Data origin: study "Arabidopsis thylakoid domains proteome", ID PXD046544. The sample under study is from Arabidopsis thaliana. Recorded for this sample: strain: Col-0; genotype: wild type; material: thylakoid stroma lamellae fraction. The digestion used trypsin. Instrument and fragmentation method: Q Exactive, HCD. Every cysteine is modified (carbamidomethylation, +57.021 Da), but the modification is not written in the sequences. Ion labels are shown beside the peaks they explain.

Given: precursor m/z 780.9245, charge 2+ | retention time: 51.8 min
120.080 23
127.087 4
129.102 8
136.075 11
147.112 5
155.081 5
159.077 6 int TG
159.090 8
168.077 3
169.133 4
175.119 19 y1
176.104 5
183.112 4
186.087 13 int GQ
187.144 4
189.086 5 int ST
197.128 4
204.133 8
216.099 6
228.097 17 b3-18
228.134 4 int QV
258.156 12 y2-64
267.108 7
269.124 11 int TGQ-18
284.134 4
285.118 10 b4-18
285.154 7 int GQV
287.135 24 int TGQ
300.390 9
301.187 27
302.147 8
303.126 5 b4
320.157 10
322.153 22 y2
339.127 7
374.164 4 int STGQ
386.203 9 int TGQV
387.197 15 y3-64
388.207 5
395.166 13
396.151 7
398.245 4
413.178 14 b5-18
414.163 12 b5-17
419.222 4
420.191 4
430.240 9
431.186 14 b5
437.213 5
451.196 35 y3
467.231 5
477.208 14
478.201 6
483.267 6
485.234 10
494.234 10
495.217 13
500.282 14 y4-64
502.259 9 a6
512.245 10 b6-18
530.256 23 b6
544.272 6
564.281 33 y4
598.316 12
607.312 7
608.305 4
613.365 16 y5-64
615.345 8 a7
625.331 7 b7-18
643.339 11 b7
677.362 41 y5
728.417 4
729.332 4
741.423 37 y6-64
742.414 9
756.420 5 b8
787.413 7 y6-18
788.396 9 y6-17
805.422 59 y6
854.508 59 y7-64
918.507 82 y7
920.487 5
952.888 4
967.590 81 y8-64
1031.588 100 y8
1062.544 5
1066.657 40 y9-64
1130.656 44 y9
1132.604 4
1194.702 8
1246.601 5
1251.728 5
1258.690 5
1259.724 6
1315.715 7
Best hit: GSTGQVLLQLLEM(ox)R, near certain
Mods: oxidation on M13
Molecular formula: C66H117N19O22S
Calculated monoisotopic mass: 1559.8341 Da
Bond coverage: 10 of 13
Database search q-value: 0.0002
Source protein: Small ribosomal subunit protein uS4c (rps4, P56799)
Taxon: Arabidopsis thaliana
Precursor neutral mass: 1559.834 Da